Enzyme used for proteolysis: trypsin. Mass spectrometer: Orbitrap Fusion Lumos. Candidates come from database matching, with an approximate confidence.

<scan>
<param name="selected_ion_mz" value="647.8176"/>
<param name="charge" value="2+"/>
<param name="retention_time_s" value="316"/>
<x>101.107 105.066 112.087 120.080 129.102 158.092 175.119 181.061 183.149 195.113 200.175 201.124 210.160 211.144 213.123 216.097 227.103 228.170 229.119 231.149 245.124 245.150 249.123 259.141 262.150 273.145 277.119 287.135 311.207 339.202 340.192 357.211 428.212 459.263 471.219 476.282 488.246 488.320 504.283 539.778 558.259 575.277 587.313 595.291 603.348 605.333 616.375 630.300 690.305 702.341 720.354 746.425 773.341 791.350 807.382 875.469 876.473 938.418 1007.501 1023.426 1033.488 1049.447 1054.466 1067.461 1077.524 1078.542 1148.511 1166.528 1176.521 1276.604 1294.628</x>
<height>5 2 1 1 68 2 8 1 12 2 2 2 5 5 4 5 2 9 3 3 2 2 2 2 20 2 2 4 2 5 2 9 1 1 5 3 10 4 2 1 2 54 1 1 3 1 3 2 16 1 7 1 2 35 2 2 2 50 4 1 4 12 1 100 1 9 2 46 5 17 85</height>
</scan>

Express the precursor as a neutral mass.
By the relation M = (m/z − 1.00728) × 2, M is 1293.621 Da.

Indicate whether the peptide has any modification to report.
Negative.

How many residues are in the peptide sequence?
The peptide has 11 residues.

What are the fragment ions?
y1 +R at 175.119; y2 +S at 262.150; y4 +PE at 488.246; y5 +S at 575.277; y6 +D at 690.305; y7 +T at 791.350; y8 +F at 938.418; y9 +E at 1067.461; y10 +V at 1166.528; b2 +KV at 228.170; b3 +E at 357.211; b4 +F at 504.283; b5 +T at 605.333; b6 +D at 720.354; b7 +S at 807.382; b9 +PE at 1033.488; y1-NH3 at 158.092; y2-NH3 at 245.124; y4-NH3 at 471.219; y7-H2O at 773.341; y9-H2O at 1049.447; y10-H2O at 1148.511; b2-H2O at 210.160; b2-NH3 at 211.144; b3-H2O at 339.202; b5-H2O at 587.313; b6-H2O at 702.341; a1 at 101.107; a2 at 200.175; a4 at 476.282; prec at 1294.628; VE-CO internal at 201.124; PE internal at 227.103; VE internal at 229.119; FT internal at 249.123; EF internal at 277.119; imm(R-NH3) at 112.087; imm(F) at 120.080

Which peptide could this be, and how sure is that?
KVEFTDSPESR, near certain

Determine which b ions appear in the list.
b2, b3, b4, b5, b6, b7 and b9.

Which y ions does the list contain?
y1, y2, y4, y5, y6, y7, y8, y9 and y10.

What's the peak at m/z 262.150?
What appears at m/z 262.150 is y2, namely the last 2 residues (SR), charge 1+.